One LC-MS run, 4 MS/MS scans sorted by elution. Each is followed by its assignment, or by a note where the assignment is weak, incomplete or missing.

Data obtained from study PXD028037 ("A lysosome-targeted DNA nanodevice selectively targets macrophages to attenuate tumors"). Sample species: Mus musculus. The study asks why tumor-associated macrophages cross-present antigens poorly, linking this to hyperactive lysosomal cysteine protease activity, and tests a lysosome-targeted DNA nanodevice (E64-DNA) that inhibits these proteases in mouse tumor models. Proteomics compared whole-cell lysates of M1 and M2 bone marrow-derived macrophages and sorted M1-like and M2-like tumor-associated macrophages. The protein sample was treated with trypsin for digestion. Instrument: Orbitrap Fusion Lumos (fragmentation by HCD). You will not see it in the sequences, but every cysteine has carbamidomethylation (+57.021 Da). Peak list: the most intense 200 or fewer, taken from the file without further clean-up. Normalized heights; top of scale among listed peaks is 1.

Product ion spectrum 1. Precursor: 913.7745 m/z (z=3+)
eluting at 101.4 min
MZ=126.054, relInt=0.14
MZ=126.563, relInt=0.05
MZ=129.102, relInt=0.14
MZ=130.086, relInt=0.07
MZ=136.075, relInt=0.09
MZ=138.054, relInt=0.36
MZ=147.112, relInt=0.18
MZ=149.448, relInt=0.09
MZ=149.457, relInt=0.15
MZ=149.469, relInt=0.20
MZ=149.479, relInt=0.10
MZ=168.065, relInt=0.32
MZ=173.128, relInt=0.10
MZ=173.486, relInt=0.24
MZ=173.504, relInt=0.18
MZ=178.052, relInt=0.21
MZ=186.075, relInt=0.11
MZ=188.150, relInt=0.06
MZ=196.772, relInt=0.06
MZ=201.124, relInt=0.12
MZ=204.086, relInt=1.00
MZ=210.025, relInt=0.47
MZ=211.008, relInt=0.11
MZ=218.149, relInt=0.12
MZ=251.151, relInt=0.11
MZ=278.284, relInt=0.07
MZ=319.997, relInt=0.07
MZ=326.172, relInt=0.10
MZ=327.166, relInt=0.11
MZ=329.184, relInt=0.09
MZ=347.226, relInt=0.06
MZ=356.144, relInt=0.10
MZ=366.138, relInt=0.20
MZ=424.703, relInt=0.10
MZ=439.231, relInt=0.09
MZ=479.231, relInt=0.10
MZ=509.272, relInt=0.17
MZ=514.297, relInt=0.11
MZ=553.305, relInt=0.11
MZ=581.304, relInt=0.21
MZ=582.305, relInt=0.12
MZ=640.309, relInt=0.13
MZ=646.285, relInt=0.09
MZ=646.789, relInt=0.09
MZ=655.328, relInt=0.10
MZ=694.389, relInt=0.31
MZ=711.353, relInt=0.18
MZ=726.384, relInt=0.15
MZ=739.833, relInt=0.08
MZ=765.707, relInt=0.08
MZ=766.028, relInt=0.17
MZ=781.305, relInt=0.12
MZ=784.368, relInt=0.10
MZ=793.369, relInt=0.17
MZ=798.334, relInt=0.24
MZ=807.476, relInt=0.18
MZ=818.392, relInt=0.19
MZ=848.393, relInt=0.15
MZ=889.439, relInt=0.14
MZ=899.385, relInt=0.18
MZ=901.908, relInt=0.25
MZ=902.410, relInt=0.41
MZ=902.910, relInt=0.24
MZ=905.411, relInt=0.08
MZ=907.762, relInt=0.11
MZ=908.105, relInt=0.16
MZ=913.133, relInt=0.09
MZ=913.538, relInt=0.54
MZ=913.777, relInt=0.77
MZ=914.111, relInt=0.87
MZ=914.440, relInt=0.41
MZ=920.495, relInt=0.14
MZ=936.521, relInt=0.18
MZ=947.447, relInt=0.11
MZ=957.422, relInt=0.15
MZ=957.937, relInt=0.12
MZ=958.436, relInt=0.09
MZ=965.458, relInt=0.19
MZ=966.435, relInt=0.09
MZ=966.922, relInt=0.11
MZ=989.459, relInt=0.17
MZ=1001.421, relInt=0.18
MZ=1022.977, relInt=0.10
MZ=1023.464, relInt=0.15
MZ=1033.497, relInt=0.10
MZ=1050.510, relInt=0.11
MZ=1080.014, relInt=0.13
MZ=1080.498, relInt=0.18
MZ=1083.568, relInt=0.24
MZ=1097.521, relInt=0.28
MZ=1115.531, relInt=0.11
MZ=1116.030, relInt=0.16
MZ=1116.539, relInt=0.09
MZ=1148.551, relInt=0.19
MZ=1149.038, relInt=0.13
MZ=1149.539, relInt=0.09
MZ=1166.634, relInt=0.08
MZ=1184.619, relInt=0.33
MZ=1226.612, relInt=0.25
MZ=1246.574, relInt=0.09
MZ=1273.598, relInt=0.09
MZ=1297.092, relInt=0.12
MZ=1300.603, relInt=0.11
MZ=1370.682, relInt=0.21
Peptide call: VGSTVHLIEPLDADEEGQHAMYQAK with an M+1 precursor
Est. probability: 0.98
Share of listed intensity explained: 27%; Organism: Mus musculus
Fragment assignments:
* 147.112 = y1
* 218.149 = y2
* 509.272 = y4
* 640.309 = y5
* 711.353 = y6
* 848.393 = y7
* 424.703 = y7++
* 1033.497 = y9
* 646.285 = y11++
* 901.908 = y16++
* 966.435 = y17++
* 1022.977 = y18++
* 581.304 = b6
* 694.389 = b7
* 807.476 = b8
* 936.521 = b9
* 1115.531 = b21++
* 130.086 = y1-NH3
* 201.124 = y2-NH3
* 329.184 = y3-NH3
* 957.422 = y17-H2O++
* 327.166 = b4-H2O
* 129.102 = a2
* 553.305 = a6
* 907.762 = precursor-NH3+++
* 326.172 = internal PLD
* 136.075 = imm. Y
* 582.305 = b6 isotope
* 646.789 = y11++ isotope
* 902.410 = y16++ isotope
* 902.910 = y16++ 2nd isotope
* 1116.030 = b21++ isotope
* 1116.539 = b21++ 2nd isotope

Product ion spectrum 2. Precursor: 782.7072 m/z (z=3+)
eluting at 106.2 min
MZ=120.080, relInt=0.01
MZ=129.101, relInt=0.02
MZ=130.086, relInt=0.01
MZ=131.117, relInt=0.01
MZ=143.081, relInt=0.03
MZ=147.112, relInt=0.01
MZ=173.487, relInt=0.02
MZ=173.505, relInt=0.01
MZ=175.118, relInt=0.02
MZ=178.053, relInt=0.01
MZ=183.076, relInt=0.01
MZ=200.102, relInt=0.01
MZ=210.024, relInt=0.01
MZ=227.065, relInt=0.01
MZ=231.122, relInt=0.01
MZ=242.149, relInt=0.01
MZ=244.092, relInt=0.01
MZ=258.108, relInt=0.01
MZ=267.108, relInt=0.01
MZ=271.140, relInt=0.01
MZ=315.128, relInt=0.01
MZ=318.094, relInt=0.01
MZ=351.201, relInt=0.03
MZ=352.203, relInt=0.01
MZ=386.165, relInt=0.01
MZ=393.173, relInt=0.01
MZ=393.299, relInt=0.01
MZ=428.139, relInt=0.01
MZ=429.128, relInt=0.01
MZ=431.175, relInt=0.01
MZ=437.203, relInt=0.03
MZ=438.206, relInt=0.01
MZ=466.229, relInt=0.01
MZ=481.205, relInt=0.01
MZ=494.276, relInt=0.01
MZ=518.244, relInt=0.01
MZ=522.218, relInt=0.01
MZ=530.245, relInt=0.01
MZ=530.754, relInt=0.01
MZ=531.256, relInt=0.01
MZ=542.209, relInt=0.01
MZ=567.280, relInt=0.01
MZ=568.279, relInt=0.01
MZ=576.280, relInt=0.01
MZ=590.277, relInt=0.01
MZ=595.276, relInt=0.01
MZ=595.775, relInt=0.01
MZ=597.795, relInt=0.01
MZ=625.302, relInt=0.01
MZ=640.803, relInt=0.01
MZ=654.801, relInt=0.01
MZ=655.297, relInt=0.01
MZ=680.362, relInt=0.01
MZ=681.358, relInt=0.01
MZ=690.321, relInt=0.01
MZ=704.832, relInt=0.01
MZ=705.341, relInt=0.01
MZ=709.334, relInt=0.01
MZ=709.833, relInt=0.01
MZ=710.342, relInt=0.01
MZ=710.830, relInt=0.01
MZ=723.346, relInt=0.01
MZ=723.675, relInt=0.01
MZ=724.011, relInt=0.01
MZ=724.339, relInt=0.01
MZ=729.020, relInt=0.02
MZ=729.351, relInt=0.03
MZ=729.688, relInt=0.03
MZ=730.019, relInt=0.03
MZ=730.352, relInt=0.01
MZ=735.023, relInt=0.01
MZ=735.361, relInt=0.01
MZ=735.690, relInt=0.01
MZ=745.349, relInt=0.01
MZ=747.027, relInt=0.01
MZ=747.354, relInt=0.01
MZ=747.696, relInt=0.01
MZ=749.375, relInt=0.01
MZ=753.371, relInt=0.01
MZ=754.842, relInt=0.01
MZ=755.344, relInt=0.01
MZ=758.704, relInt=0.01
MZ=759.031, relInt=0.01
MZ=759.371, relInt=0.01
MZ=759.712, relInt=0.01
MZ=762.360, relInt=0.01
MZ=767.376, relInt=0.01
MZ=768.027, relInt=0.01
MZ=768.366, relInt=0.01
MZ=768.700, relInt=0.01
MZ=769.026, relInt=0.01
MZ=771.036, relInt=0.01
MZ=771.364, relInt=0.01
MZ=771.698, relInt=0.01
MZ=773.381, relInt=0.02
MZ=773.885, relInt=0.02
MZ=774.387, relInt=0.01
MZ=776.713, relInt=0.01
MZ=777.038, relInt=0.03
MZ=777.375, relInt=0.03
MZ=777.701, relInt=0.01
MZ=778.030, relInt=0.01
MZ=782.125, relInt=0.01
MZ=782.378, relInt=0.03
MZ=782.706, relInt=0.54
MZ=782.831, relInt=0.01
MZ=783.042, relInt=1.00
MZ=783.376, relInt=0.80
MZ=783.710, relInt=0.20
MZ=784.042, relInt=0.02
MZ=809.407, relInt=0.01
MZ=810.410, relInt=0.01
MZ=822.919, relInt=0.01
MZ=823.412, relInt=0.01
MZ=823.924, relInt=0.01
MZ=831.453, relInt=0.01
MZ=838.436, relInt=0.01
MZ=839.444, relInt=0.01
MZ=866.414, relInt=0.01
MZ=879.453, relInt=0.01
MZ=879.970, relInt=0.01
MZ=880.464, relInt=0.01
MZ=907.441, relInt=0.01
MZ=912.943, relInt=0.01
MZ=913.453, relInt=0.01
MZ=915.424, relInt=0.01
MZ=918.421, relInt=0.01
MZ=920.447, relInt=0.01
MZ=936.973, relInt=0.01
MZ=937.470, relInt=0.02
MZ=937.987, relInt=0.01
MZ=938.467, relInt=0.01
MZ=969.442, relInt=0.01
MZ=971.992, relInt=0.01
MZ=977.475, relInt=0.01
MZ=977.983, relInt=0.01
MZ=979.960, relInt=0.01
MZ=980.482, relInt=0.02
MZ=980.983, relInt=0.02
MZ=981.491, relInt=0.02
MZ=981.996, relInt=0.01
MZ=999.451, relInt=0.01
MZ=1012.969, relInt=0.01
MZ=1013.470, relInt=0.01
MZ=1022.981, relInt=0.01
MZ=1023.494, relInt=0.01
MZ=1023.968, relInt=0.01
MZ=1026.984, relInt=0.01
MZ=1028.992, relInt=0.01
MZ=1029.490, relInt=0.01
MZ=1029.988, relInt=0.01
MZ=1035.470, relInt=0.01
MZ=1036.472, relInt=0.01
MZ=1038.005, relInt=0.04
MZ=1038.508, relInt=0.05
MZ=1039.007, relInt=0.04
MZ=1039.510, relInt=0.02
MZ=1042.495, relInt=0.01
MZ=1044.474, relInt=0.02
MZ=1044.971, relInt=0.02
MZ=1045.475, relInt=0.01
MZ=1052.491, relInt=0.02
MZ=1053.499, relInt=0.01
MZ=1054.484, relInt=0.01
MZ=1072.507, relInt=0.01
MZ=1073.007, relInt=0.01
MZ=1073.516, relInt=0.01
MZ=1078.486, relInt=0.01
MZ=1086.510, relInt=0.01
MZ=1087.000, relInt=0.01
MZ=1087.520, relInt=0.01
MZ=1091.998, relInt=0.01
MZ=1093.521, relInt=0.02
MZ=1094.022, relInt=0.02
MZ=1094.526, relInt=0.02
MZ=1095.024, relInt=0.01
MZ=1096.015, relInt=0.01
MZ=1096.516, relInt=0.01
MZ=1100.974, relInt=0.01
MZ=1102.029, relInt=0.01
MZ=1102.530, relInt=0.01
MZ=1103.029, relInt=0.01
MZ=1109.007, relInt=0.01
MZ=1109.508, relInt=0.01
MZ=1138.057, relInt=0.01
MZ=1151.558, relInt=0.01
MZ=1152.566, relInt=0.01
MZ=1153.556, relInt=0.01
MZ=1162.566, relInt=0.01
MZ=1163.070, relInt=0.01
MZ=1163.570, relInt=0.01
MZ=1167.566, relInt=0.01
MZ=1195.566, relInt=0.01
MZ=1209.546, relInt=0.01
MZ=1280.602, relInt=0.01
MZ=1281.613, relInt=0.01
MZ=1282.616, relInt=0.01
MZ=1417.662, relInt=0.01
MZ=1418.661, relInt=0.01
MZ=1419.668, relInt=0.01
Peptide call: AAQDSDLVKHEVDQELTDGFK with an M+1 precursor
Est. probability: 0.85
Share of listed intensity explained: 73%; Organism: Mus musculus
Fragment assignments:
* 147.112 = y1
* 351.201 = y3
* 466.229 = y4
* 567.280 = y5
* 680.362 = y6
* 809.407 = y7
* 937.470 = y8
* 1052.491 = y9
* 1151.558 = y10
* 576.280 = y10++
* 1280.602 = y11
* 640.803 = y11++
* 1417.662 = y12
* 709.334 = y12++
* 773.381 = y13++
* 822.919 = y14++
* 879.453 = y15++
* 936.973 = y16++
* 980.482 = y17++
* 1038.005 = y18++
* 1102.029 = y19++
* 735.023 = y19+++
* 758.704 = y20+++
* 143.081 = b2
* 271.140 = b3
* 386.165 = b4
* 597.795 = b11++
* 704.832 = b13++
* 129.101 = y1-H2O
* 130.086 = y1-NH3
* 920.447 = y8-NH3
* 1035.470 = y9-NH3
* 518.244 = y9-NH3++
* 1028.992 = y18-H2O++
* 1093.521 = y19-NH3++
* 776.713 = precursor-NH3+++
* 782.378 = precursor+++
* 200.102 = internal AQ
* 244.092 = internal QD
* 258.108 = internal QE
* 267.108 = internal HE
* 315.128 = internal AQD
* 318.094 = internal DSD
* 431.175 = internal DSDL
* 481.205 = internal HEVD
* 494.276 = internal VKHE
* 120.080 = imm. F
* 352.203 = y3 isotope
* 568.279 = y5 isotope
* 709.833 = y12++ isotope
* 735.361 = y19+++ isotope
* 735.690 = y19+++ 2nd isotope
* 773.885 = y13++ isotope
* 774.387 = y13++ 2nd isotope
* 782.706 = precursor+++ isotope
* 783.042 = precursor+++ 2nd isotope
* 783.376 = precursor+++ 3rd isotope
* 810.410 = y7 isotope
* 938.467 = y8 isotope
* 980.983 = y17++ isotope
* 981.491 = y17++ 2nd isotope
* 981.996 = y17++ 3rd isotope
* 1029.490 = y18-H2O++ isotope
* 1029.988 = y18-H2O++ 2nd isotope
* 1036.472 = y9-NH3 isotope
* 1038.508 = y18++ isotope
* 1039.007 = y18++ 2nd isotope
* 1039.510 = y18++ 3rd isotope
* 1053.499 = y9 isotope
* 1094.022 = y19-NH3++ isotope
* 1094.526 = y19-NH3++ 2nd isotope
* 1095.024 = y19-NH3++ 3rd isotope
* 1102.530 = y19++ isotope
* 1103.029 = y19++ 2nd isotope
* 1152.566 = y10 isotope
* 1281.613 = y11 isotope
* 1282.616 = y11 2nd isotope
* 1418.661 = y12 isotope
* 1419.668 = y12 2nd isotope

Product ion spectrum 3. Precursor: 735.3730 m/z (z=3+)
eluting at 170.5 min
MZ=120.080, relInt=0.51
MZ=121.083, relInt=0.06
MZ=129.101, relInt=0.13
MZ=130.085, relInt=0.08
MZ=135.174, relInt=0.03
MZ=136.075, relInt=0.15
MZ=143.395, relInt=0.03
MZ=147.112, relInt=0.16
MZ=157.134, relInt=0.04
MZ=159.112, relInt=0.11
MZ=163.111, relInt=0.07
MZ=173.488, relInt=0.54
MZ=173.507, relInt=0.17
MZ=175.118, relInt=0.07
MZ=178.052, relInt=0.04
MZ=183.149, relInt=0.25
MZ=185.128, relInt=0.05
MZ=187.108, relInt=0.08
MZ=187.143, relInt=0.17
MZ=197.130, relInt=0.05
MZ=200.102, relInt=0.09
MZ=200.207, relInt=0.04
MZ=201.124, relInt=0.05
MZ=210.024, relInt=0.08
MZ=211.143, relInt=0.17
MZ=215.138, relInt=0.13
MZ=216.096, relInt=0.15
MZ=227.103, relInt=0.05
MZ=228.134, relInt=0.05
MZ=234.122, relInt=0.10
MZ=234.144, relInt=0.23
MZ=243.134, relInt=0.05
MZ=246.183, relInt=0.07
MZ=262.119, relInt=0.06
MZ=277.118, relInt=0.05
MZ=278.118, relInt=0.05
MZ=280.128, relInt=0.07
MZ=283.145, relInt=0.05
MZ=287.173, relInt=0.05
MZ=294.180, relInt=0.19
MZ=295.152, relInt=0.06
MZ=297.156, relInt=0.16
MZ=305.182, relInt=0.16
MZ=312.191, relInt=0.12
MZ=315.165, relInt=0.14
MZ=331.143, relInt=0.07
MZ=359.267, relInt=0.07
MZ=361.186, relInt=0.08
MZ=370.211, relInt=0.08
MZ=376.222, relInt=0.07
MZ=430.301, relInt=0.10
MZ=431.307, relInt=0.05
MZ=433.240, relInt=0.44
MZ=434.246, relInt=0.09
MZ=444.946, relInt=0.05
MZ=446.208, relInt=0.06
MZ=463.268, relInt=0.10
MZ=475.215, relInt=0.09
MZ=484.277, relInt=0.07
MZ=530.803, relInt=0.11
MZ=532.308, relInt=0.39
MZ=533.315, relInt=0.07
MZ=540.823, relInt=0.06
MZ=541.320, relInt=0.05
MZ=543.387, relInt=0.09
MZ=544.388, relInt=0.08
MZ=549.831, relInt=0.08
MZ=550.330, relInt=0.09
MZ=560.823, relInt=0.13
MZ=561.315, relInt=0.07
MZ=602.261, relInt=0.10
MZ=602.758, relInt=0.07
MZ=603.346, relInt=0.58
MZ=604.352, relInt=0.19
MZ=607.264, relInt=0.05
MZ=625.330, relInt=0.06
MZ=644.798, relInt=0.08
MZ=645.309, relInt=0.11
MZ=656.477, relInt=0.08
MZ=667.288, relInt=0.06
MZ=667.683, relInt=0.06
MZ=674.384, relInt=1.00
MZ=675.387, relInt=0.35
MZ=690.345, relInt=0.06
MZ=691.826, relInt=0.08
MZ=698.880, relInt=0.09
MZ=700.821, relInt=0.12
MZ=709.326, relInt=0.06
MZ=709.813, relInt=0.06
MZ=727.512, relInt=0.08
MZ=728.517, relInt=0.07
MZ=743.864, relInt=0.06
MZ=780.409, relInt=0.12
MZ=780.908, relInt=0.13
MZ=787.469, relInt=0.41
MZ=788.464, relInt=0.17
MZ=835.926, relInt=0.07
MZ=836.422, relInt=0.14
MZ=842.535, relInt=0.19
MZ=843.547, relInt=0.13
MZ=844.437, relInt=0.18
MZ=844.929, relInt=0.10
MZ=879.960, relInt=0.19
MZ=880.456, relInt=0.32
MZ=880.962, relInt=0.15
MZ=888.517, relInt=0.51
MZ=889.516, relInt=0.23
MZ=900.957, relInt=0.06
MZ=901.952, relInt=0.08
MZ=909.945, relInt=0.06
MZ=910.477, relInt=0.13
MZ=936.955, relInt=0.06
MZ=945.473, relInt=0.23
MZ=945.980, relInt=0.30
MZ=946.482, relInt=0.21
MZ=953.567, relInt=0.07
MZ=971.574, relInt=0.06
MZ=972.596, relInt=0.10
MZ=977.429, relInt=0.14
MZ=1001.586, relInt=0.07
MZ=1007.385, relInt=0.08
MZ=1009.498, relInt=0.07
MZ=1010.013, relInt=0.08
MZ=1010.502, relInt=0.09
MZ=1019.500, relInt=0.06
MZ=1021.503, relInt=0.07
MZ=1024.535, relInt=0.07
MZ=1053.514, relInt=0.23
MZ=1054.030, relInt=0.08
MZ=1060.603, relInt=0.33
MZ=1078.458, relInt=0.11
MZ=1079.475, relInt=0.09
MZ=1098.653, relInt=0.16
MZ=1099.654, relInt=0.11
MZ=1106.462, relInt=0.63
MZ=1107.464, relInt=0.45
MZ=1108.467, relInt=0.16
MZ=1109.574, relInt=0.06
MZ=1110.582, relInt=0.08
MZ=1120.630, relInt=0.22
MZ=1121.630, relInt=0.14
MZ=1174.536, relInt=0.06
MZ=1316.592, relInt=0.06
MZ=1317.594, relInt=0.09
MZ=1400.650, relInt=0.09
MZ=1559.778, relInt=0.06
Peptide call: VSQMAQYFEPLTLAAVGAASK plus a sodium ion in place of a proton (+21.982 Da), site not determined
Est. probability: 0.90
Organism: Mus musculus
Fragment assignments:
* 147.112 = y1
* 234.144 = y2
* 305.182 = y3
* 376.222 = y4
* 433.240 = y5
* 532.308 = y6
* 603.346 = y7
* 674.384 = y8
* 787.469 = y9
* 888.517 = y10
* 1001.586 = y11
* 1098.653 = y12
* 549.831 = y12++
* 625.330 = y13++
* 698.880 = y14++
* 780.409 = y15++
* 844.437 = y16++
* 879.960 = y17++
* 945.473 = y18++
* 1009.498 = y19++
* 187.108 = b2
* 315.165 = b3
* 446.208 = b4
* 645.309 = b6
* 1106.462 = b9
* 1316.592 = b11
* 129.101 = y1-H2O
* 130.085 = y1-NH3
* 540.823 = y12-H2O++
* 835.926 = y16-NH3++
* 936.955 = y18-NH3++
* 297.156 = b3-H2O
* 159.112 = a2
* 287.173 = a3
* 1078.458 = a9
* 157.134 = internal LA-CO
* 183.149 = internal PL-CO
* 185.128 = internal LA
* 187.143 = internal LT-CO
* 197.130 = internal LT-H2O
* 200.102 = internal AQ
* 211.143 = internal PL
* 215.138 = internal LT
* 216.096 = internal SQ
* 228.134 = internal AVG
* 294.180 = internal PLT-H2O
* 312.191 = internal PLT
* 331.143 = internal QMA
* 120.080 = imm. F
* 136.075 = imm. Y
* 121.083 = imm. F isotope
* 434.246 = y5 isotope
* 533.315 = y6 isotope
* 541.320 = y12-H2O++ isotope
* 550.330 = y12++ isotope
* 604.352 = y7 isotope
* 675.387 = y8 isotope
* 780.908 = y15++ isotope
* 836.422 = y16-NH3++ isotope
* 880.456 = y17++ isotope
* 880.962 = y17++ 2nd isotope
* 889.516 = y10 isotope
* 945.980 = y18++ isotope
* 946.482 = y18++ 2nd isotope
* 1099.654 = y12 isotope
* 1107.464 = b9 isotope
* 1108.467 = b9 2nd isotope
* 1317.594 = b11 isotope

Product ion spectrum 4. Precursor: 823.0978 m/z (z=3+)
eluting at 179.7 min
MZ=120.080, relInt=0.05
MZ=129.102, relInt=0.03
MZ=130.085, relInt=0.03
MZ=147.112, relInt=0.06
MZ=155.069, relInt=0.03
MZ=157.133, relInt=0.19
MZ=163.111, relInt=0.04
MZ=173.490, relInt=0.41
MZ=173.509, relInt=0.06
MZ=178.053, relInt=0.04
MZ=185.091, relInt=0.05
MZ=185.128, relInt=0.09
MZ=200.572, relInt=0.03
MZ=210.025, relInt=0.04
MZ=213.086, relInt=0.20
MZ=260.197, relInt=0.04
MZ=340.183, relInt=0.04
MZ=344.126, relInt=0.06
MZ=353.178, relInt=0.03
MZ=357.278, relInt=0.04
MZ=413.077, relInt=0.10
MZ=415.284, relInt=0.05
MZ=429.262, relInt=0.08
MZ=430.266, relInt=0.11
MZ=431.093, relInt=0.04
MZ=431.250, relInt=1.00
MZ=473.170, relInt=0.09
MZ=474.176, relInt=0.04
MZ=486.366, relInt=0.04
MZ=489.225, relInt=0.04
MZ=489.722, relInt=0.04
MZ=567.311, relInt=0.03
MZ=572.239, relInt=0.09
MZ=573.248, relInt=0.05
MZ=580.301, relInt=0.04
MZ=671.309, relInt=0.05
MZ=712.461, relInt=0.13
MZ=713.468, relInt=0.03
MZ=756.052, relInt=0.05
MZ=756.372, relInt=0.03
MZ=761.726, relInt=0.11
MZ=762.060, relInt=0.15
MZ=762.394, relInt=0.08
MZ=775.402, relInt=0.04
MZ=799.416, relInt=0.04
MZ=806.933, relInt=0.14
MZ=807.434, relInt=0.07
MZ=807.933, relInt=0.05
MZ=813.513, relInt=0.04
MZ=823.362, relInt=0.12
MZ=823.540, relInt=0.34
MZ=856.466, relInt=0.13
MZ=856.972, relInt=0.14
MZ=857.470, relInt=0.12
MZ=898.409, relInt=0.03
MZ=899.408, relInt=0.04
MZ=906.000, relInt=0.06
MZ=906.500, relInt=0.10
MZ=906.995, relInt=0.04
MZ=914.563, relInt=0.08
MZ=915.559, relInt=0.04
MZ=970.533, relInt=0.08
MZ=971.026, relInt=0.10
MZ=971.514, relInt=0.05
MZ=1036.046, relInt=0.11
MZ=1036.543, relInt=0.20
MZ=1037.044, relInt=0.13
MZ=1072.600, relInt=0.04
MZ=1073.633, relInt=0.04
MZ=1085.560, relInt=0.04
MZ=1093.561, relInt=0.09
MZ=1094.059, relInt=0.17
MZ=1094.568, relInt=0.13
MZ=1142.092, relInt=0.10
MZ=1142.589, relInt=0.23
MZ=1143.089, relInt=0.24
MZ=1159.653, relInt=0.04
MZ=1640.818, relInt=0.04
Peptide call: unassigned